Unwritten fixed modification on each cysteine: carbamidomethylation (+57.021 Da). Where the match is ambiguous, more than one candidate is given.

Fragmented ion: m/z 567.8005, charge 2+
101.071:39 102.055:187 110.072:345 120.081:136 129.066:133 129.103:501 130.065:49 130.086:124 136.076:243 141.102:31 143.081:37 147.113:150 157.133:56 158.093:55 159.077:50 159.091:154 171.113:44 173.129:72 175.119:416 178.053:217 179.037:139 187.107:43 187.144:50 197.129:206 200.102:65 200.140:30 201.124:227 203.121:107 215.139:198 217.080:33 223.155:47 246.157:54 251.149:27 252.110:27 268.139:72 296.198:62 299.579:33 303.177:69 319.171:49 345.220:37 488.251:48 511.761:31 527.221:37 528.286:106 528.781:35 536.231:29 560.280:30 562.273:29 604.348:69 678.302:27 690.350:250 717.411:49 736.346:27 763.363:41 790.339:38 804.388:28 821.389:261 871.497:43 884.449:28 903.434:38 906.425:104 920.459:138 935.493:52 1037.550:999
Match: LTVMTTNAQR
How sure: 0.99
Alternative assignments: none in contention
Molecular formula: C46H83N15O16S
Calculated monoisotopic mass: 1133.5863 Da
Bonds covered: 6 of 9
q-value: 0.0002
Protein match: Cytoplasmic dynein 2 heavy chain 1 (Tb11.02.0030, Q386R7)
Taxon: Trypanosoma brucei
Precursor neutral mass: 1133.586 Da
Order not shown by the fragments: L1-T2, N7-A8
Fragment matches: 101.071 Imm-Q, 158.093 y1-NH3, 175.119 y1, 187.144 a2, 197.129 b2-H2O, 215.139 b2, 296.198 b3-H2O, 303.177 y2, 488.251 y4, 528.286 b5-H2O, 690.350 y6, 821.389 y7, 903.434 y8-NH3, 920.459 y8

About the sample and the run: The analysed material came from Trypanosoma brucei. The sample: material: cells; time: bloodstream form. Proteolytic enzyme: trypsin. Spectra from Q Exactive. Fragments with a clear isotope pattern were recalculated as singly charged ions.